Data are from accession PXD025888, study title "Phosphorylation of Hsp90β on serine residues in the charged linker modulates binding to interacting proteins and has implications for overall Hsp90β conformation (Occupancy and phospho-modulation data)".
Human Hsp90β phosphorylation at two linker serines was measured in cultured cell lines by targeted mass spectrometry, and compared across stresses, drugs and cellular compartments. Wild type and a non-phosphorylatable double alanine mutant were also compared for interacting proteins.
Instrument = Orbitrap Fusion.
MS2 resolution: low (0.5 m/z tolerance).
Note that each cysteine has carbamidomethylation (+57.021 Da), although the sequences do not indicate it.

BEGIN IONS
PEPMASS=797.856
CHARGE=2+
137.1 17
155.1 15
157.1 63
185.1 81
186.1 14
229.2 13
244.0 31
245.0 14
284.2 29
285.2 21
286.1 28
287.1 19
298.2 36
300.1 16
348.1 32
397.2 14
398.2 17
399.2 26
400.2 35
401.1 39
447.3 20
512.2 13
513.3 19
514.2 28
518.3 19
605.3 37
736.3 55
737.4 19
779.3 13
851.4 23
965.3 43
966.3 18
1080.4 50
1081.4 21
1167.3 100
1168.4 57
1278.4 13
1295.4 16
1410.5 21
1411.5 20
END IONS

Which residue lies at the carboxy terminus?
Arginine, i.e. R.

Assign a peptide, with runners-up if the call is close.
ALDQSDNDMSAVYR(+10.01) (confidence 99%)

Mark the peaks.
a2 = 157.1, y1 or b2 = 185.1, b3 = 300.1, y2 = 348.1, a4 = 400.2, y3 = 447.3, y4 = 518.3, y5 = 605.3, y6 = 736.3, y6 isotope = 737.4, y7 = 851.4, y8 = 965.3, y8 isotope = 966.3, y9 = 1080.4, y9 isotope = 1081.4, y10 = 1167.3, y10 isotope = 1168.4, y11-NH3 = 1278.4, y11 = 1295.4, y12 or b13 = 1410.5

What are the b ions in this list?
b3.

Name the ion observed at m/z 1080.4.
m/z 1080.4 represents y9, namely the last 9 residues (DNDMSAVYR), charge 1+.

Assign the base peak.
m/z 1167.3 is y10: the last 10 residues (SDNDMSAVYR), charge 1+.